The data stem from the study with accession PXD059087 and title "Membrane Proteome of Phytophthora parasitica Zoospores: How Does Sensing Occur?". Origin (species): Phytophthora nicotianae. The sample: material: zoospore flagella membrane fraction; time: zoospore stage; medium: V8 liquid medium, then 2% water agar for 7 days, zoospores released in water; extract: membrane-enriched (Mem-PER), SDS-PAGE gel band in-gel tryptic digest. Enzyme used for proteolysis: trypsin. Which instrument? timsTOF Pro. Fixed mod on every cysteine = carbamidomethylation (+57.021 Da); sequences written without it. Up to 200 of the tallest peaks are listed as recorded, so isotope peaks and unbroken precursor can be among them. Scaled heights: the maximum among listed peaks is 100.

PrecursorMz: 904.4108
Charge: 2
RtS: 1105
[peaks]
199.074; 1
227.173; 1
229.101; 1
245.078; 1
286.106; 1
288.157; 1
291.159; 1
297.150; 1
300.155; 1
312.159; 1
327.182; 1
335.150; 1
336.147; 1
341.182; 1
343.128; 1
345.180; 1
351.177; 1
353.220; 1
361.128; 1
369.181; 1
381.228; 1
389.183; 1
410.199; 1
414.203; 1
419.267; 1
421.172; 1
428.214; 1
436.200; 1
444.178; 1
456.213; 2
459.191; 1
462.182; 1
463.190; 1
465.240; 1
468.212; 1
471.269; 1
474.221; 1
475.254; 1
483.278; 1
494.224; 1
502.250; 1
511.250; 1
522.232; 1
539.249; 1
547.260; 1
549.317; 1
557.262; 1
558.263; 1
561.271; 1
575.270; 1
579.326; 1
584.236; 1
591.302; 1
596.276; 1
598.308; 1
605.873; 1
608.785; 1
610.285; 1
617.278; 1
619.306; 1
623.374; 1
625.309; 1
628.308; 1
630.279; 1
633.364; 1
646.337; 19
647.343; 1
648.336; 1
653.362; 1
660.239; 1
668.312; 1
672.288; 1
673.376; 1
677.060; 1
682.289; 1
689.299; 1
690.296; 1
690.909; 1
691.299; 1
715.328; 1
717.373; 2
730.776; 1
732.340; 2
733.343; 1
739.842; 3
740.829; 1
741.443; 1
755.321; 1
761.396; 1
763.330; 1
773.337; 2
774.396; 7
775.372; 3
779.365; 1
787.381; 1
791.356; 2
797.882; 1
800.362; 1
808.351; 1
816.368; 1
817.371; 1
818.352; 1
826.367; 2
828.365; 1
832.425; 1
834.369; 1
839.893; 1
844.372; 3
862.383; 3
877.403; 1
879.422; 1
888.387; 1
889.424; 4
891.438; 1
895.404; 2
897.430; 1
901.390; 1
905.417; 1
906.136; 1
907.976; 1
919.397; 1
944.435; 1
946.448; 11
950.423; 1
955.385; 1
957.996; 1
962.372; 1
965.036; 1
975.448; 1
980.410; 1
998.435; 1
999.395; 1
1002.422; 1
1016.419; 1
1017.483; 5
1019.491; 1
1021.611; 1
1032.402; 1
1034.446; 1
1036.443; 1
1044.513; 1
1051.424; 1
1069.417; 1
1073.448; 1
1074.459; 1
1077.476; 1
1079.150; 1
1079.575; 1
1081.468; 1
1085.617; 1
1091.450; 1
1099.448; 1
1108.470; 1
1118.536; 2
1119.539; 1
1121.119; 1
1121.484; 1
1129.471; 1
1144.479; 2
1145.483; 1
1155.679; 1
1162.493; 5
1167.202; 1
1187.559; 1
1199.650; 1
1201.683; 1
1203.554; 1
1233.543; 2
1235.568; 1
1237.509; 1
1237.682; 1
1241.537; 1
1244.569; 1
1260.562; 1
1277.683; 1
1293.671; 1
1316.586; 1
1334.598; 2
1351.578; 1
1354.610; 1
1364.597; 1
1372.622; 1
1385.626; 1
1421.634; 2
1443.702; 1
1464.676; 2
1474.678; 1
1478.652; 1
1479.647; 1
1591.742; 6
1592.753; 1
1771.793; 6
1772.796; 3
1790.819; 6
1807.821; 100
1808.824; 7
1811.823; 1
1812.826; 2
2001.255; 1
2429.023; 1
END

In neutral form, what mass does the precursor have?
(m/z − 1.00728) × 2 = 1806.807 Da.

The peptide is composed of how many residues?
Residue count: 18.

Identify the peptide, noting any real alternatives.
ESLGSTDTAGDGAPLTCR [99%]

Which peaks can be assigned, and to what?
335.150 y_2 +CR
436.200 y_3 +T
646.337 y_5 +PL
717.373 y_6 +A
774.396 y_7 +G
889.424 y_8 +D
946.448 y_9 +G
1017.483 y_10 +A
1118.536 y_11 +T
1233.543 y_12 +D
617.278 y_12++
1334.598 y_13 +T
1421.634 y_14 +S
1478.652 y_15 +G
739.842 y_15++
1591.742 y_16 +L
839.893 y_17++ +S
474.221 b_5
575.270 b_6 +T
690.296 b_7 +D
791.356 b_8 +T
862.383 b_9 +A
919.397 b_10 +G
1034.446 b_11 +D
1091.450 b_12 +G
1162.493 b_13 +A
1372.622 b_15 +PL
1316.586 y_13-H2O
787.381 y_16-H2O++
199.074 b_2-H2O
312.159 b_3-H2O
369.181 b_4-H2O
456.213 b_5-H2O
557.262 b_6-H2O
672.288 b_7-H2O
773.337 b_8-H2O
844.372 b_9-H2O
901.390 b_10-H2O
1016.419 b_11-H2O
1073.448 b_12-H2O
1144.479 b_13-H2O
1241.537 b_14-H2O
1354.610 b_15-H2O
895.404 parent-H2O++
1807.821 parent
345.180 internal-SLGS
558.263 b_6-H2O M+1
647.343 y_5 M+1
691.299 b_7 M+1
1074.459 b_12-H2O M+1
1119.539 y_11 M+1
1145.483 b_13-H2O M+1
1479.647 y_15 M+1
1592.753 y_16 M+1
1808.824 parent M+1

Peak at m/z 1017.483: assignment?
The peak at m/z 1017.483 is y_10: the last 10 residues (AGDGAPLTCR), charge 1+.

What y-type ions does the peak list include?
y2, y3, y5, y6, y7, y8, y9, y10, y11, y12, y13, y14, y15, y16 and y17.